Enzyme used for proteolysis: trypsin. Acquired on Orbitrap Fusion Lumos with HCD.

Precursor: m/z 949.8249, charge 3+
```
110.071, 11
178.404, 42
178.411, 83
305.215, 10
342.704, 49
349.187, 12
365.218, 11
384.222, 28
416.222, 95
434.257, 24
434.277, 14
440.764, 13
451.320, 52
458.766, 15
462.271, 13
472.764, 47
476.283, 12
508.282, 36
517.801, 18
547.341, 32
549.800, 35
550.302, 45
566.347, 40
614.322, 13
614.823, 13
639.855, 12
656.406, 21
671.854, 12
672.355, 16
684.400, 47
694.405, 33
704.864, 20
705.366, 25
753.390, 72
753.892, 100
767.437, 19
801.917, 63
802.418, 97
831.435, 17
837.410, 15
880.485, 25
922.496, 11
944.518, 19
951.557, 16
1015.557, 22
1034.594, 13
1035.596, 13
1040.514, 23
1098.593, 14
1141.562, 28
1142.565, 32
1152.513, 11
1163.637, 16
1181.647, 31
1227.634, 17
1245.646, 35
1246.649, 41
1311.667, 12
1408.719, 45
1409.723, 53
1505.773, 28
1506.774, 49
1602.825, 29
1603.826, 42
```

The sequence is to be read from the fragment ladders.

The 3+ precursor ion, m/z 949.8249, has neutral mass 2846.453 Da.

Series: y; read from: C-terminus; start: water plus a proton (19.018):
y1 451.320: +432.302 = K(+304.21)
y2 566.347: +115.027 = D
y3 694.405: +128.058 = Q
y4 880.485: +186.080 = W
y5 1040.514: +160.029 = C(+57.02)
y6 1141.562: +101.048 = T
y8 1311.667: +170.105 = a gap that could be A + V, or G + L/I
y9 1408.719: +97.052 = P
y10 1505.773: +97.054 = P
y11 1602.825: +97.052 = P
From the last y ion to the whole peptide (MH+): 1244.64 = an unread stretch

b fragments, read from the N-terminus, starting with one proton (1.007):
b1 434.257: +433.250 = E with the terminal +304.21
b2 547.341: +113.084 = L/I
b3 684.400: +137.059 = H
b4 831.435: +147.035 = M(+15.99)
b5 944.518: +113.083 = L/I
b6 1015.557: +71.039 = A
b8 1245.646: +230.089 = a gap that could be E + T, or M + V

So far the sequence reads [TMTpro]-ELHM[Oxidation]LA{230.089}PPP{170.105}TC[Carbamidomethyl]WQDK[TMTpro], with masses in place of the unread parts. Mass does not tell L from I, so L stands for either.

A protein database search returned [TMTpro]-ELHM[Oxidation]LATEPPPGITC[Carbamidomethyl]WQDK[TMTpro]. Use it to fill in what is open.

The gap of 230.089 is TE, calculated 230.090.
The gap of 170.105 is GI, calculated 170.106.
Total: 2846.459 Da calculated, 2846.453 Da from the precursor.

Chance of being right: 99%
Labelled peaks:
- immonium H, 110.07
- whole tag, 305.22
- b3++, 342.70
- PPPG internal, 349.19
- PPGI internal, 365.22
- b4++, 416.22
- b1+, 434.26
- y1+, 451.32
- PPPGI internal, 462.27
- b5++, 472.76
- b6++, 508.28
- b2+, 547.34
- b7-H2O++, 549.80
- b7-H2O++ M+1, 550.30
- y2+, 566.35
- b8-H2O++, 614.32
- b8-H2O++ M+1, 614.82
- a3+, 656.41
- b9++, 671.85
- b9++ M+1, 672.36
- b3+, 684.40
- y3+, 694.41
- y9++, 704.86
- y9++ M+1, 705.37
- y10++, 753.39
- y10++ M+1, 753.89
- b4-CH4SO+, 767.44
- y11++, 801.92
- y11++ M+1, 802.42
- b4+, 831.44
- y4+, 880.49
- b5+, 944.52
- b6-CH4SO+, 951.56
- b6+, 1015.56
- y5+, 1040.51
- b7-H2O+, 1098.59
- y6+, 1141.56
- y17-NH3++, 1142.57
- b8-CH4SO+, 1181.65
- b8-H2O+, 1227.63
- b8+, 1245.65
- b8+ M+1, 1246.65
- y8+, 1311.67
- y9+, 1408.72
- y9+ M+1, 1409.72
- y10+, 1505.77
- y10+ M+1, 1506.77
- y11+, 1602.83
- y11+ M+1, 1603.83